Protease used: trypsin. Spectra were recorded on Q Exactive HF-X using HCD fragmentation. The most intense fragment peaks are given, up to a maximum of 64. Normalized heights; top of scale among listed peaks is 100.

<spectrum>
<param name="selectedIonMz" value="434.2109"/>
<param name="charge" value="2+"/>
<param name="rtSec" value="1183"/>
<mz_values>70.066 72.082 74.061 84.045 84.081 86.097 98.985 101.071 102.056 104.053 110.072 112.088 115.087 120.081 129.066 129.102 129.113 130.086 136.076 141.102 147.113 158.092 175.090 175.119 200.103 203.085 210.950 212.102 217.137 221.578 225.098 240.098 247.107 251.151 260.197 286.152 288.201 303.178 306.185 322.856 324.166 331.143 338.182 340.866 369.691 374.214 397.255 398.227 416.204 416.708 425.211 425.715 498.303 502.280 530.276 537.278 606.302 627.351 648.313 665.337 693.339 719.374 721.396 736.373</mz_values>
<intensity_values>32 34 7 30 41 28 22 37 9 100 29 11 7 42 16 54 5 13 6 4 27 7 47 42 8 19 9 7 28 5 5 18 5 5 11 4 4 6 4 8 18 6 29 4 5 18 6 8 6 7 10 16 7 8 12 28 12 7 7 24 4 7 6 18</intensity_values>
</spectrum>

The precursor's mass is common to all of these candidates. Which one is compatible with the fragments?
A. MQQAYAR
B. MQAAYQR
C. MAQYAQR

The answer is C. For the b and y ions, the match counts are 2 for A, 5 for B and 8 for C.

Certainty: 99%
Peak annotations: 84.045 (imm. Q-NH3); 101.071 (imm. Q); 104.053 (imm. M); 112.088 (imm. R-NH3); 129.113 (imm. R); 136.076 (imm. Y); 158.092 (y1-NH3+); 175.090 (a2+); 175.119 (y1+); 203.085 (b2+); 286.152 (y2-NH3+); 303.178 (y2+); 331.143 (b3+); 374.214 (y3+); 537.278 (y4+); 648.313 (y5-NH3+); 665.337 (y5+); 736.373 (y6+)